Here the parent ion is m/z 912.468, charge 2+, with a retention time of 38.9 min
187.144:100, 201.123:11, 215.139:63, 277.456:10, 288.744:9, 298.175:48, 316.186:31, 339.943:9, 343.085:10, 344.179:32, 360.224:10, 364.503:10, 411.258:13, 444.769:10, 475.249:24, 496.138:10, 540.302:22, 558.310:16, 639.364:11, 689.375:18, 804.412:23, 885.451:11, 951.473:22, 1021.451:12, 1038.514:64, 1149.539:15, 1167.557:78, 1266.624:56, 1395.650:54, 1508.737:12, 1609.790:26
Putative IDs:
#1 TITLEVESFDTIDNVK | 0.75
Identified fragments:
187.144:100 a2, 201.123:11 unknown, 215.139:63 b2, 277.456:10 unknown, 288.744:9 unknown, 298.175:48 b3-H2O, 316.186:31 b3, 339.943:9 unknown, 343.085:10 unknown, 344.179:32 int(TLE), 360.224:10 y3, 364.503:10 unknown, 411.258:13 b4-H2O, 444.769:10 unknown, 475.249:24 y4, 496.138:10 unknown, 540.302:22 b5-H2O, 558.310:16 b5, 639.364:11 b6-H2O, 689.375:18 y6, 804.412:23 y7, 885.451:11 unknown, 951.473:22 y8, 1021.451:12 unknown, 1038.514:64 y9, 1149.539:15 y10-H2O, 1167.557:78 y10, 1266.624:56 y11, 1395.650:54 y12, 1508.737:12 y13, 1609.790:26 y14

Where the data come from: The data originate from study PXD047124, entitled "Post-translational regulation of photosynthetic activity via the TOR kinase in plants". Biological source: Nicotiana benthamiana. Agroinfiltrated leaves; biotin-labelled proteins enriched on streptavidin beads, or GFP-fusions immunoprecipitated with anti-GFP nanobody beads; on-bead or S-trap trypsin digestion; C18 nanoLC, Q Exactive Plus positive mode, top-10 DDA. Cleaved with trypsin. Which fragmentation method? HCD.